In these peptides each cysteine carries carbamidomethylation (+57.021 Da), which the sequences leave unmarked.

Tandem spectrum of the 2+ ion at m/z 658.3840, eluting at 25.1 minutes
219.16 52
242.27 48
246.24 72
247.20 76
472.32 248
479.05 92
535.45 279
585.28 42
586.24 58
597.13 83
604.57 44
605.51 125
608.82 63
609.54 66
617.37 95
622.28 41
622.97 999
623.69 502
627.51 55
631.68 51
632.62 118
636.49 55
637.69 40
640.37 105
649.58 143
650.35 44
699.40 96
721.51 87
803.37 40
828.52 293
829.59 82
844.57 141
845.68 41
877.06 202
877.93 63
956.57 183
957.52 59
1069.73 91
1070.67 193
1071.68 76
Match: VFLKENLPEVK
Conf.: confident
Calculated mass: 1314.7547 Da | Matched intensity: 45% | Source protein: cysteine-S-conjugate beta-lyase (B2M23_08260, A0AAC9W309) | Species: Eubacterium limosum | Neutral mass: 1314.753 Da
Ions assigned: 219.16 [a2]; 246.24 [y2]; 247.20 [b2]; 472.32 [y4]; 479.05 [y8++]; 535.45 [y9++]; 608.82 [y10++]; 617.37 [b5]; 649.58 [parent-H2O++]; 699.40 [y6]; 828.52 [y7]; 829.59 [y7 iso1]; 844.57 [b7]; 845.68 [b7 iso1]; 956.57 [y8]; 957.52 [y8 iso1]; 1069.73 [y9]; 1070.67 [b9]; 1071.68 [b9 iso1]

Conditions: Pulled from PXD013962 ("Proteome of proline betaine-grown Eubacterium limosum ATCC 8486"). The sample analysed here came from Eubacterium limosum. Recorded for this sample: strain: ATCC 8486; material: cells; medium: defined medium with 50 mM proline betaine; treatment: growth substrate proline betaine. The peptides come from proteins digested with trypsin. The mass spectrometer used for acquisition was Orbitrap Fusion. Fragment masses are of low resolution, good to about 0.5 m/z.